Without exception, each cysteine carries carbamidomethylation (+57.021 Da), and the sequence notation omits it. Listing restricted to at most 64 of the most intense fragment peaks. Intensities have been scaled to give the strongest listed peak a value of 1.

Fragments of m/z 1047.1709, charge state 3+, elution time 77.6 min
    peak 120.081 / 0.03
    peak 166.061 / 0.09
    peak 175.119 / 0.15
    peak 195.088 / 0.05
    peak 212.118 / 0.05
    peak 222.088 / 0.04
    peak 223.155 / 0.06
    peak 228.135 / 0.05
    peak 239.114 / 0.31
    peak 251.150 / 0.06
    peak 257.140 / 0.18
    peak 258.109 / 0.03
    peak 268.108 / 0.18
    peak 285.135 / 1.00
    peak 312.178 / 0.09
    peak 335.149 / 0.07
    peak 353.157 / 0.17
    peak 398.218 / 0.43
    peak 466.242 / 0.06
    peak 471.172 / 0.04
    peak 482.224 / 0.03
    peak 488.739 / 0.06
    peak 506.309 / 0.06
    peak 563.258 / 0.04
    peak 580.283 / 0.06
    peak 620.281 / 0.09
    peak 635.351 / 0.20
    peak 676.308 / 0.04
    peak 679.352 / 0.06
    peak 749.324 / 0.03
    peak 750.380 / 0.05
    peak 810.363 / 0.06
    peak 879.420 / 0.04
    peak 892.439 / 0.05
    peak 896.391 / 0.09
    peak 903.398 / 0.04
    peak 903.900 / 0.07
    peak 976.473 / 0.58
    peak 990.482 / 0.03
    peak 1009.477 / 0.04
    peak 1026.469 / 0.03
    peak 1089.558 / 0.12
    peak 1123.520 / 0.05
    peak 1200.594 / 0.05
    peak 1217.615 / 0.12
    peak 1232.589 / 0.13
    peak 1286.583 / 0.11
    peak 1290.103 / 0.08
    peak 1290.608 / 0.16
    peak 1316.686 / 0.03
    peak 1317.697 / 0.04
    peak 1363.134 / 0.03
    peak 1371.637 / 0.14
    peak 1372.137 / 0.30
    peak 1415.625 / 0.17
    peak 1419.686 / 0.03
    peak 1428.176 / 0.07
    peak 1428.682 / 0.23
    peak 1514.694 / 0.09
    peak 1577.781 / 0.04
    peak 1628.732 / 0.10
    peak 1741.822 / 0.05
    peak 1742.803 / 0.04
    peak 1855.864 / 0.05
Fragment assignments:
120.081,imm. F
175.119,y(1)
223.155,internal HI-CO
228.135,internal VQ
251.150,internal HI
257.140,a(2)
285.135,b(2)
398.218,b(3)
471.172,internal PEDE
488.739,y(8)++
506.309,y(4)
635.351,y(5)
676.308,b(5)
750.380,y(6)
879.420,y(7)
903.398,b(16)-H2O++
903.900,b(16)-H2O++ M+1
976.473,y(8)
990.482,b(8)
1089.558,y(9)
1200.594,y(10)-NH3
1217.615,y(10)
1232.589,y(22)++
1290.103,y(23)++
1290.608,y(23)++ M+1
1316.686,y(11)
1317.697,y(11) M+1
1363.134,y(24)-NH3++
1371.637,y(24)++
1372.137,y(24)++ M+1
1428.176,y(25)++
1428.682,y(25)++ M+1
1577.781,y(14)
Top hit: FHIYN[Deamidated]GTRPCESVSSSVQLPEDELFAR 0.99
Molecular formula: C137H207N37O46S; Calculated monoisotopic mass: 3138.4717 Da; Intensity explained: 66%; Neutral mass: 3138.491 Da; Stretches of unproven order: F1-H2, G6-R8, P9-V13, L24-A26

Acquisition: Origin (species): Homo sapiens. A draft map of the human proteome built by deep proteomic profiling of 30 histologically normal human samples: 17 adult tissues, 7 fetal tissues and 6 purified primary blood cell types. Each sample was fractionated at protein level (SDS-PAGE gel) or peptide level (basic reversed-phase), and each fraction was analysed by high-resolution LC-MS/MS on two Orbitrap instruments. The sample: clinical group: histologically normal; time: fetal; material: brain; extract: basic reversed-phase peptide fractionation; method: basic reversed-phase fractionation, LTQ Orbitrap Elite; fraction: 12. The digest was prepared with trypsin. MS2 fragmentation method: HCD.